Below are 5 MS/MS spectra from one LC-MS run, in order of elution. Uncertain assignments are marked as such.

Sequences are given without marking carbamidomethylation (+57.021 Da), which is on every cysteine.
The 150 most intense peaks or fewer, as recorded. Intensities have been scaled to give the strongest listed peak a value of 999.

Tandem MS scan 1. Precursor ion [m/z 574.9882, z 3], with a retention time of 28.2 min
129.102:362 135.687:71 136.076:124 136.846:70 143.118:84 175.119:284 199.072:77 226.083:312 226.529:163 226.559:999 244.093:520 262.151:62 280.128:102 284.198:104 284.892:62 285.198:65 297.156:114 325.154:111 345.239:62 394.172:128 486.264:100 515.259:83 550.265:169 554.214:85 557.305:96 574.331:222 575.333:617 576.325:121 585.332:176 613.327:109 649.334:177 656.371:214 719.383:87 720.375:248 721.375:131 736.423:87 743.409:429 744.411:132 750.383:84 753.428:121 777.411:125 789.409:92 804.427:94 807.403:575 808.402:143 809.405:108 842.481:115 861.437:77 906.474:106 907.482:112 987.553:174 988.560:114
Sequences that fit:
1. KQLQTHPLSVLSESR (90%)
Mods: none
Fragment matches: 175.119: y1 | 262.151: y2 | 777.411: y7 | 987.553: y9 | 613.327: y11²⁺ | 736.423: b6 | 789.409: y14-NH3²⁺ | 719.383: b6-NH3 | 988.560: y9 M+1
Another precursor seems to contribute: ENVSAVM(ox)IDR, charge 2, m/z 575.28; its peaks: 244.093: b2 | 550.265: y4 | 649.334: y5 | 720.375: y6 | 807.403: y7 | 906.474: y8

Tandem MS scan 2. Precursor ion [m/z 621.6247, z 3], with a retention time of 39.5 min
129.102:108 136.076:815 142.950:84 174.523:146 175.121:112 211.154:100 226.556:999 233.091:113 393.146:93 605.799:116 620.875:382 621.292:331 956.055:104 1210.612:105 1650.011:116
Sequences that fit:
1. YNDLM(ox)TQSDKDFITR (60%)
Fragment matches: 175.121: y1 | 1210.612: y10 | 605.799: y10²⁺ | 393.146: b3 | 136.076: imm(Y)

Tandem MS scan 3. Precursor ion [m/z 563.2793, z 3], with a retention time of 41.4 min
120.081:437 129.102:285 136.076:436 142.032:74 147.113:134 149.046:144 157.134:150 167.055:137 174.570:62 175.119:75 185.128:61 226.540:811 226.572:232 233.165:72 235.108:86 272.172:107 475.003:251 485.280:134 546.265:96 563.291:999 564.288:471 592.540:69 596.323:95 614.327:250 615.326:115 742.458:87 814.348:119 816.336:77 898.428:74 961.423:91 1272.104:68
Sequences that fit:
1. GM(ox)SHITGGGFIENVPR (90%)
Mods: oxidation on M2
Fragment matches: 175.119: y1 | 272.172: y2 | 485.280: y4 | 614.327: y5 | 814.348: b9 | 961.423: b10 | 596.323: y5-H2O | 120.081: imm(F) | 615.326: y5 M+1

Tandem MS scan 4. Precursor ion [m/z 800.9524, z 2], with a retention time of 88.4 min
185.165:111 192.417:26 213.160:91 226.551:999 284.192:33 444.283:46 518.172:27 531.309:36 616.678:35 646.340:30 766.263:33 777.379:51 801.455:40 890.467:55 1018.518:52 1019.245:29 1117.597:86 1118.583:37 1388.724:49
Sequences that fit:
1. LVASLVQLMDSPSLK (99%)
Mods: none
Fragment matches: 444.283: y4 | 531.309: y5 | 646.340: y6 | 777.379: y7 | 890.467: y8 | 1018.518: y9 | 1117.597: y10 | 1388.724: y13 | 213.160: b2 | 284.192: b3 | 185.165: a2

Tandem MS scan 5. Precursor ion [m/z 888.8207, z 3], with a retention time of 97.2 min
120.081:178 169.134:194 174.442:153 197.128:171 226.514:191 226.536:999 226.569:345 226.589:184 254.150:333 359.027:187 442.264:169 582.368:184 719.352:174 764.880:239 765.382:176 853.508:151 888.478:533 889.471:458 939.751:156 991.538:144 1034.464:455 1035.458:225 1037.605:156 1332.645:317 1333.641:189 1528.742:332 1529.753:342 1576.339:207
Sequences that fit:
1. LAGQVLISALAVPVGLQGEESVAEEGK (60%)
Fragment matches: 719.352: y7 | 1034.464: y10 | 1332.645: y13 | 1528.742: y15 | 764.880: y15²⁺ | 582.368: b6 | 853.508: b9 | 254.150: internal PVG | 765.382: y15²⁺ M+1 | 1333.641: y13 M+1 | 1529.753: y15 M+1

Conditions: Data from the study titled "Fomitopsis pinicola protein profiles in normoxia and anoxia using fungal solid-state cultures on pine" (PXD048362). The origin of the sample is Fomitopsis pinicola. The proteins had been digested by trypsin. Which instrument? Orbitrap Exploris 480.